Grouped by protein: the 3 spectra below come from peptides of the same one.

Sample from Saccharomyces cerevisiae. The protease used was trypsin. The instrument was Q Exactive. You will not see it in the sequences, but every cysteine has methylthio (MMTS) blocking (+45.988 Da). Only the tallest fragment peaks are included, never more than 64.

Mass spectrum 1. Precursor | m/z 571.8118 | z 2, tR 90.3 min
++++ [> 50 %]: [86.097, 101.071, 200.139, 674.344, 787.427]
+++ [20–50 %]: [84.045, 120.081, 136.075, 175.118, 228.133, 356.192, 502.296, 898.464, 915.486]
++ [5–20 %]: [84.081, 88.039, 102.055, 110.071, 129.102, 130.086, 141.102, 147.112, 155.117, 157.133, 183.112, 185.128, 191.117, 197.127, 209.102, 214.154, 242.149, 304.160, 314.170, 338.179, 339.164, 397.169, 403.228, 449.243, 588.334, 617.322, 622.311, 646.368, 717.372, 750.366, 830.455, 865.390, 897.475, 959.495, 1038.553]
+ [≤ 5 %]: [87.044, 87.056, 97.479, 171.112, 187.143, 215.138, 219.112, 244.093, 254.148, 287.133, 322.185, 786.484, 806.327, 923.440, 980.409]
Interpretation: NLQIGDVVER
Estimated probability: 0.99
Peak assignments:
86.10	immonium L/I
674.34	y6
200.14	a2
787.43	y7
101.07	immonium Q
915.49	y8
356.19	b3
502.30	y4
228.13	b2
175.12	y1
84.05	immonium E-H2O
898.46	y8-NH3
88.04	immonium D
242.15	internal LQ
897.48	y8-H2O
449.24	y8-H2O^2
403.23	y3
102.06	immonium E
339.16	b3-NH3
617.32	y5
304.16	y2
214.15	internal LQ-CO
314.17	internal DVV
338.18	b3-H2O
87.06	a1
287.13	y2-NH3
171.11	internal IG

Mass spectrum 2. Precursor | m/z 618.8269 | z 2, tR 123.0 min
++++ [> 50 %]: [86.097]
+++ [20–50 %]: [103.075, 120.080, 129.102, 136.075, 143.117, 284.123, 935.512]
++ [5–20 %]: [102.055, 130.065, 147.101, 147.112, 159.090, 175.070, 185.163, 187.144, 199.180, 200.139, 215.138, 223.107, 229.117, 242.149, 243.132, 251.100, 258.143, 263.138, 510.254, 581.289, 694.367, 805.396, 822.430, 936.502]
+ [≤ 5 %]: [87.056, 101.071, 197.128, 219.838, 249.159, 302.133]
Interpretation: DSVLQLASFEK
Estimated probability: 0.99
Peak assignments:
86.10	immonium L/I
120.08	immonium F
284.12	b3-H2O
129.10	y1-H2O
935.51	y8
694.37	y6
581.29	y5
510.25	y4
147.11	y1
805.40	y7-NH3
822.43	y7
242.15	internal LQ
102.06	immonium E
175.07	a2
258.14	y2-H2O
302.13	b3
101.07	immonium Q

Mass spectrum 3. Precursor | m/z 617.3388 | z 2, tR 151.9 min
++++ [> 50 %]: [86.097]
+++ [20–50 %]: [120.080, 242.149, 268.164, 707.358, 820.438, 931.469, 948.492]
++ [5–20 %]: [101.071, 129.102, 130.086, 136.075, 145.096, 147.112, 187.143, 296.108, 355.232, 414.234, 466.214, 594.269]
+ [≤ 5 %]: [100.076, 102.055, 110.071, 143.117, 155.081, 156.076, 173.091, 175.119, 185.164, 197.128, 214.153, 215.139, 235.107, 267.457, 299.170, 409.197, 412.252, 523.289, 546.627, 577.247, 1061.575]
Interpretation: ATIQILQGICK
Estimated probability: 0.99
Peak assignments:
86.10	immonium L/I
707.36	y6
820.44	y7
242.15	internal IQ
948.49	y8
931.47	y8-NH3
268.16	b3-H2O
296.11	y2
466.21	y4
594.27	y5
145.10	a2
129.10	y1-H2O
147.11	y1
101.07	immonium Q
414.23	b4
355.23	internal IQI
187.14	internal TI-CO
130.09	y1-NH3
173.09	b2
577.25	y5-NH3
299.17	internal LQG
1061.58	y9
412.25	internal ILQG
409.20	y3
197.13	internal TI-H2O
155.08	b2-H2O
215.14	internal TI
214.15	internal IQ-CO

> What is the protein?
DNA-directed RNA polymerase III subunit RPC1 (RPO31, P04051).

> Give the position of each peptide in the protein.
ATIQILQGICK (98-108), NLQIGDVVER (455-464), DSVLQLASFEK (1381-1391).

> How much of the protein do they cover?
Residues covered: 32; residues in the protein: 1460; coverage: 2%.